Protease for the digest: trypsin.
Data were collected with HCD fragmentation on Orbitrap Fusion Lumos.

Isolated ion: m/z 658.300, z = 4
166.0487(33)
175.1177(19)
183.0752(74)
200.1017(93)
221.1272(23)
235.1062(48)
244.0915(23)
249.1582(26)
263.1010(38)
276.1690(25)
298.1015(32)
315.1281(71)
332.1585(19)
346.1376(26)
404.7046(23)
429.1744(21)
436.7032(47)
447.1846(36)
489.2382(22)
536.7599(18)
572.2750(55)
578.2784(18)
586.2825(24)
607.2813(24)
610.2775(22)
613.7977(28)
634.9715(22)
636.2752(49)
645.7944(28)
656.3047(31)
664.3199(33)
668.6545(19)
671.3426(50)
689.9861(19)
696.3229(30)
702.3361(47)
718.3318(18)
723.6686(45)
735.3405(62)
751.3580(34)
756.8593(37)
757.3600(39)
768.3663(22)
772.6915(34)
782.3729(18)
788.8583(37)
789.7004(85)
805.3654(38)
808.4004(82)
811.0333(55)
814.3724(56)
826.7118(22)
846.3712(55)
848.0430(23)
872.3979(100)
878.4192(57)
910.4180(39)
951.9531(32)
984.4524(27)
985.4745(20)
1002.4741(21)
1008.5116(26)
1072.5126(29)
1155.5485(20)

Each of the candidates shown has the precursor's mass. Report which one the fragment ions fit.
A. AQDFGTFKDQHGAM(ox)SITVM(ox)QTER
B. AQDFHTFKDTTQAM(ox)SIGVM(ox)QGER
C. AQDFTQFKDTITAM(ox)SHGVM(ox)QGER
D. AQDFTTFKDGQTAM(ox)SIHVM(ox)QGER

Option D.

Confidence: 0.99
Peak labels: 175.12 -> y1; 183.08 -> b2-NH3; 200.10 -> b2; 235.11 -> DF-CO internal; 244.09 -> QD internal; 263.10 -> DF internal; 276.17 -> FK internal; 298.10 -> b3-NH3; 315.13 -> b3; 404.70 -> y7-CH4SO²⁺; 436.70 -> y7²⁺; 489.24 -> y4; 536.76 -> y9²⁺; 572.28 -> y5-CH4SO; 578.28 -> y10-CH4SO²⁺; 607.28 -> y16³⁺; 610.28 -> y10²⁺; 613.80 -> y11-CH4SO²⁺; 636.28 -> y5; 645.79 -> y11²⁺; 656.30 -> y17³⁺; 664.32 -> y12-CH4SO²⁺; 671.34 -> y6-CH4SO; 689.99 -> y18³⁺; 696.32 -> y12²⁺; 723.67 -> y19³⁺; 735.34 -> y6; 756.86 -> y14-CH4SO²⁺; 757.36 -> y14-CH4SO²⁺ M+1; 772.69 -> y20³⁺; 788.86 -> y14²⁺; 808.40 -> y7-CH4SO; 811.03 -> y21³⁺; 814.37 -> y15-CH4SO²⁺; 846.37 -> y15²⁺; 872.40 -> y7; 878.42 -> y16-CH4SO²⁺; 910.42 -> y16²⁺; 985.47 -> y8; 1008.51 -> y9-CH4SO; 1072.51 -> y9; 1155.55 -> y10-CH4SO